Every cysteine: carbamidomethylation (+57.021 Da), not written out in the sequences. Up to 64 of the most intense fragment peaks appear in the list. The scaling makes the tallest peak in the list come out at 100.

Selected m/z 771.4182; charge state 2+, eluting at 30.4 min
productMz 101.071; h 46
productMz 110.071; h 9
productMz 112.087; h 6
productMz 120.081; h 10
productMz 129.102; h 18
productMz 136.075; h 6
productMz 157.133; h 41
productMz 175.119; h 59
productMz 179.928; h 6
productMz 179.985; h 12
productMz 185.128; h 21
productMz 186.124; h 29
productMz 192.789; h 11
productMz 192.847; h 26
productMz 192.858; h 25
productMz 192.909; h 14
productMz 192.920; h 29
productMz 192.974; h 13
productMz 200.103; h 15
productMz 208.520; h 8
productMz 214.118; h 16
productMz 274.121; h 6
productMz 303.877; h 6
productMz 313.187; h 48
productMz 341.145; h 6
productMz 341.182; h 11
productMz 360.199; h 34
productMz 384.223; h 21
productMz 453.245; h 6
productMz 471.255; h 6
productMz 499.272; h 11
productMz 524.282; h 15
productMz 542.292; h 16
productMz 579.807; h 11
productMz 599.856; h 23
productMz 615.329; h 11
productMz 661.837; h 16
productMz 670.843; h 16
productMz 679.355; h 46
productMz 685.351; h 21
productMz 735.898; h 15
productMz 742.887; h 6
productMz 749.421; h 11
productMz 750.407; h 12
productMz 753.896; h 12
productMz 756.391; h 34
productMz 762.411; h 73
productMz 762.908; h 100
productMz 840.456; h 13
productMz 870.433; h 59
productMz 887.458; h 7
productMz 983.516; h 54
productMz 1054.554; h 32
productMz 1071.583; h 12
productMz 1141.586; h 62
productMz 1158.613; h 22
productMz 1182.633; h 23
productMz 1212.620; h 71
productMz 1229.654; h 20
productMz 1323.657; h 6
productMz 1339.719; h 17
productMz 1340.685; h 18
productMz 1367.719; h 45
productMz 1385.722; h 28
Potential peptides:
- ALQASALNAWRGQR, 99%
Modifications: none; Formula: C66H108N24O19; Intensity explained: 75%; Cleavages seen: 10 of 13; Order taken from the database: N8-A9, W10-R11, G12-Q13
Peak labels: imm(Q) at 101.071; imm(R-NH3) at 112.087; a2 at 157.133; y1 at 175.119; b2 at 185.128; int. QA at 200.103; b3 at 313.187; y3 at 360.199; b4 at 384.223; b5-H2O at 453.245; b5 at 471.255; y4-NH3 at 499.272; b6-H2O at 524.282; b6 at 542.292; y10²⁺ at 579.807; y11²⁺ at 615.329; y12-NH3²⁺ at 670.843; y12²⁺ at 679.355; y5-NH3 at 685.351; y13²⁺ at 735.898; y6-NH3 at 756.391; precursor-H2O²⁺ at 762.411; precursor-NH3²⁺ at 762.908; b9 at 840.456; y7-NH3 at 870.433; y7 at 887.458; y8-NH3 at 983.516; y9-NH3 at 1054.554; y9 at 1071.583; y10-NH3 at 1141.586; y10 at 1158.613; b11 at 1182.633; y11-NH3 at 1212.620; y11 at 1229.654; a13 at 1339.719; y12-NH3 at 1340.685; b13 at 1367.719

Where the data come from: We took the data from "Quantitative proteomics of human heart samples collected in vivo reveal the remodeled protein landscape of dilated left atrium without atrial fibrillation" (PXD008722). Species of origin: Homo sapiens. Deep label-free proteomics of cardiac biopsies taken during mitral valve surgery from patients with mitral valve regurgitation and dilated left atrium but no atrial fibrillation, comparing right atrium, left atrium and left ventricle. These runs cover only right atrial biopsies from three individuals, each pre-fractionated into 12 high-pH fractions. The digest was prepared with trypsin. Instrument: Q Exactive; fragmentation: HCD.